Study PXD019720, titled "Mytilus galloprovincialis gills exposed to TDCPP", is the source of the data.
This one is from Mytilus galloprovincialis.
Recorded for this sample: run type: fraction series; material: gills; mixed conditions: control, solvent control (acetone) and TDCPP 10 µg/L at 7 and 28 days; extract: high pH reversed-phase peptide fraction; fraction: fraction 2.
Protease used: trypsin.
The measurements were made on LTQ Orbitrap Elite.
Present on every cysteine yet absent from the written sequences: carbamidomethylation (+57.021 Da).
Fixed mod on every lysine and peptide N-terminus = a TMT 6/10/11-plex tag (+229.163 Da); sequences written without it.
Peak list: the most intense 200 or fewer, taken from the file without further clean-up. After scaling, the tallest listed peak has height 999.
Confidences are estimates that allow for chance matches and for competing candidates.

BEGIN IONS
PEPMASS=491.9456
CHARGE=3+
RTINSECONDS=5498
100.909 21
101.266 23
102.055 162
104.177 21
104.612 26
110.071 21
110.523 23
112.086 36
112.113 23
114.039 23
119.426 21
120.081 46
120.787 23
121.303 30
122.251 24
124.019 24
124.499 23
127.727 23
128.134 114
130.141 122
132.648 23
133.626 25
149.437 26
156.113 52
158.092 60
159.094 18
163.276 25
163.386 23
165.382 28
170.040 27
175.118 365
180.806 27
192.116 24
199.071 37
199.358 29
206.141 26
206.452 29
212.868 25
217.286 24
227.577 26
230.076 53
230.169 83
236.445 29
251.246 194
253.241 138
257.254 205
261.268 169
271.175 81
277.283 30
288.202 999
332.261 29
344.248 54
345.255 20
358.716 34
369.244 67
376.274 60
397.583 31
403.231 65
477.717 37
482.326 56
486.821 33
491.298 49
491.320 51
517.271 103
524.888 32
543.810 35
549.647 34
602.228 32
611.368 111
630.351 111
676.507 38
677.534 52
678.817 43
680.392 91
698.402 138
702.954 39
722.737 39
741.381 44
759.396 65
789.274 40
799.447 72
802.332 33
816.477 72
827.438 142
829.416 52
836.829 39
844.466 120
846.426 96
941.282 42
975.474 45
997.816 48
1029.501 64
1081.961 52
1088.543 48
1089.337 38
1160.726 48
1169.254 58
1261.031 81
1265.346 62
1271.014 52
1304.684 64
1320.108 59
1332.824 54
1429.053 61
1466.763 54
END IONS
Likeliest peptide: RLESELNDLR
How sure: confident
Modified residues: only the fixed ones
Chemical formula: C59[13C]4H109N18[15N]O21
Calculated monoisotopic mass: 1472.8150 Da
Share of listed intensity explained: 49%
Protein: Myosin heavy chain (MGAL_10B062845, A0A8B6EPW8)
Protein's organism: Mytilus galloprovincialis
Neutral mass: 1472.815 Da
Residues whose order the peaks leave open: none
Annotation: 288.20 (y2); 175.12 (y1); 102.06 (immonium E); 827.44 (b5-NH3); 698.40 (b4-NH3); 130.14 (reporter ion); 844.47 (b5); 128.13 (reporter ion); 611.37 (b3-NH3); 630.35 (y5); 517.27 (y4); 846.43 (y7); 230.17 (tag ion); 271.18 (y2-NH3); 816.48 (a5); 403.23 (y3); 759.40 (y6); 158.09 (y1-NH3); 482.33 (b2-NH3); 230.08 (internal ND); 829.42 (y7-NH3); 1088.54 (y9); 975.47 (y8); 741.38 (y6-H2O); 112.09 (immonium R-NH3); 159.09 (y1-NH3 isotope)